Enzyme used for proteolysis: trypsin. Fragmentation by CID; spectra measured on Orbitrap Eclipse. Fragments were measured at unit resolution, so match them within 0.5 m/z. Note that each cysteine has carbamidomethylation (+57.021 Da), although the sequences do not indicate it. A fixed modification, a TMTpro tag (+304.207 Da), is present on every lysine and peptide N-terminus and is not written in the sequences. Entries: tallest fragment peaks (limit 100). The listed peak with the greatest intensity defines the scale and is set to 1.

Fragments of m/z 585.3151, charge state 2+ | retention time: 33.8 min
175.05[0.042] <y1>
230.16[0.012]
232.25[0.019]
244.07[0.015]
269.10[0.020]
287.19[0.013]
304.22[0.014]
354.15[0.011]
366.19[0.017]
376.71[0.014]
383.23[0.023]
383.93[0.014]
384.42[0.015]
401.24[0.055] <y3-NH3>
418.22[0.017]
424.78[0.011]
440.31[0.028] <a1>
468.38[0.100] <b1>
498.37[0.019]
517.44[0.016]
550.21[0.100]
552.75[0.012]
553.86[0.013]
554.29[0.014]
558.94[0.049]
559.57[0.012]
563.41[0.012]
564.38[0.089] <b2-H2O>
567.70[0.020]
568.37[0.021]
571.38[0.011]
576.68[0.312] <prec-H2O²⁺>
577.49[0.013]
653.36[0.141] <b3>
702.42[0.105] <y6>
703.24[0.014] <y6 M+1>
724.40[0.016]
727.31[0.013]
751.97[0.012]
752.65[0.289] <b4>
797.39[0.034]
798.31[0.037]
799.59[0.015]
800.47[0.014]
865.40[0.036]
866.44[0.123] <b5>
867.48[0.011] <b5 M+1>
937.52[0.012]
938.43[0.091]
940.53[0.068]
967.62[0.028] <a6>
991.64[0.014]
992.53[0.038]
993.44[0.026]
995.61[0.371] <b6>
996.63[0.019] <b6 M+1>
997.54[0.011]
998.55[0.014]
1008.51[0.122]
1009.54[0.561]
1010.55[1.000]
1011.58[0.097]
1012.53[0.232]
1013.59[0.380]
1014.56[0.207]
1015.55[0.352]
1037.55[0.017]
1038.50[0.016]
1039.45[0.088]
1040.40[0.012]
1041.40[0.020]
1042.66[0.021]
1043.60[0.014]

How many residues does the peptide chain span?
Number of residues: 7.

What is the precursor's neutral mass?
1168.616 Da, from (m/z − 1.00728) × 2.

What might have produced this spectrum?
YNAVNER (prob. 0.90)